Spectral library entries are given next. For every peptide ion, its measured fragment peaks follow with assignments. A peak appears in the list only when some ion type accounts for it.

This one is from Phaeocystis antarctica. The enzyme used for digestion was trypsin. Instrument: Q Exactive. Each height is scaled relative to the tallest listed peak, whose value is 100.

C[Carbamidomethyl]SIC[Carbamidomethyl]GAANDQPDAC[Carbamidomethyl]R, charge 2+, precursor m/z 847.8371
133.043 21 a1+
175.119 16 y1+
220.075 23 a2+
230.058 23 b2-H2O+
248.069 46 b2+
289.094 12 int. C[Carbamidomethyl]GA
343.143 75 b3-H2O+
361.153 44 b3+
406.188 90 y3+
618.262 85 y5+
746.325 54 y6+
861.346 19 y7+
975.386 38 y8+
1046.435 58 y9+
1174.480 100 b11+
1334.519 80 y12+
Chance of being right: 0.99